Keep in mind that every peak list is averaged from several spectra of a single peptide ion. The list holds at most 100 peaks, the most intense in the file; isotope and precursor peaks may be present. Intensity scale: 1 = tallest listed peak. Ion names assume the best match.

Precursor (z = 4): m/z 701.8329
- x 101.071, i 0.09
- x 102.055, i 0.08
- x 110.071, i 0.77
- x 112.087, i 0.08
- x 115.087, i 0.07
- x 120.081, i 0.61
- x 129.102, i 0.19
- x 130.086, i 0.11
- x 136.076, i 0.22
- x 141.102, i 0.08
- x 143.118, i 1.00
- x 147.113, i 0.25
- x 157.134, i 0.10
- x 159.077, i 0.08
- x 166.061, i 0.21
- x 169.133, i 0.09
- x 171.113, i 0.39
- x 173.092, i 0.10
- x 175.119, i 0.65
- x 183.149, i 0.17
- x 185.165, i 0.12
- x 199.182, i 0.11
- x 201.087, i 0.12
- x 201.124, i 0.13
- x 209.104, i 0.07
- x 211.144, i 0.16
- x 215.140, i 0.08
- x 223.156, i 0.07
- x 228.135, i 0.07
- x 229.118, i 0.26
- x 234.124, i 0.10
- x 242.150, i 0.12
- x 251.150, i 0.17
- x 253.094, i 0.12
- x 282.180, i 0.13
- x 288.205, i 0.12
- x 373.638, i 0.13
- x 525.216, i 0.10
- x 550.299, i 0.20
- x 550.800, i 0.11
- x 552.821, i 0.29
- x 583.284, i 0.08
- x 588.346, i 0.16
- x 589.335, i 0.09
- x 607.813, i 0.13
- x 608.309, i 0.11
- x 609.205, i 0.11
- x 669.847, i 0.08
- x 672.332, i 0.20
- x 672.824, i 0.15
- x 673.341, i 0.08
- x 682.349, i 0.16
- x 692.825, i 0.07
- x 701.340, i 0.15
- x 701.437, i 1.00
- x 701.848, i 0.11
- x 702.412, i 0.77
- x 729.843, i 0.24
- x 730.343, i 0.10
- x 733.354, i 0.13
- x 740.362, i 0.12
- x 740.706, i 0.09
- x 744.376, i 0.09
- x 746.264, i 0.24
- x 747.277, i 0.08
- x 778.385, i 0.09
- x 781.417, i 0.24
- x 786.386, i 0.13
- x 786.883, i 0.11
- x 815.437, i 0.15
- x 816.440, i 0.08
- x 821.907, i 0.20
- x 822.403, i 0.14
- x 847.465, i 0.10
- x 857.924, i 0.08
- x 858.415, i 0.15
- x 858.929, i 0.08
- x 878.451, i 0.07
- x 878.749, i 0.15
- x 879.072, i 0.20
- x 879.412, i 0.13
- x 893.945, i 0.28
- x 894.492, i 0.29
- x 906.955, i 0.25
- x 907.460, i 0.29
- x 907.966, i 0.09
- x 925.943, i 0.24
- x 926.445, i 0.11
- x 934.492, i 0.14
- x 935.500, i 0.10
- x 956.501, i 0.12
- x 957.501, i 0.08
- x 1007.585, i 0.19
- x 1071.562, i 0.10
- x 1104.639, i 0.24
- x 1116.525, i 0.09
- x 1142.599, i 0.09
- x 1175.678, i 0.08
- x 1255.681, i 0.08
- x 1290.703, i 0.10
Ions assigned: 175.12 y_1, 589.34 y_5, 815.44 y_7, 550.30 y_9^2+, 607.81 y_10^2+, 672.33 y_11^2+, 729.84 y_12^2+, 786.39 y_13^2+, 821.91 y_14^2+, 878.45 y_15^2+, 906.96 y_16^2+, 956.50 y_17^2+, 778.39 y_20^3+, 878.75 y_23^3+, 171.11 b_2, 242.15 b_3, 609.21 b_6, 746.26 b_7, 373.64 b_7^2+, 525.22 b_10^2+, 143.12 a_2, 173.09 int. TA, 201.09 int. AE, 201.12 int. ID-CO, 215.14 int. LT, 229.12 int. ID, 101.07 imm. Q, 102.06 imm. E, 110.07 imm. H, 112.09 imm. R-NH3, 120.08 imm. F, 550.80 y_9^2+ isotope, 608.31 y_10^2+ isotope, 672.82 y_11^2+ isotope, 730.34 y_12^2+ isotope, 747.28 b_7 isotope, 786.88 y_13^2+ isotope, 816.44 y_7 isotope, 822.40 y_14^2+ isotope, 879.07 y_23^3+ isotope, 879.41 y_23^3+ 2nd isotope, 907.46 y_16^2+ isotope, 907.97 y_16^2+ 2nd isotope
Top hit: GLADDDHFVGLAIDEDRQPELTAER + a sodium ion in place of a proton (+21.982 Da) (site open) [0.99]
Protein match: Flavodoxin 1 (fldA, P61949)
Location: 132-156
Organism: Escherichia coli

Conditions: Source organism: Escherichia coli. Fragmentation: HCD.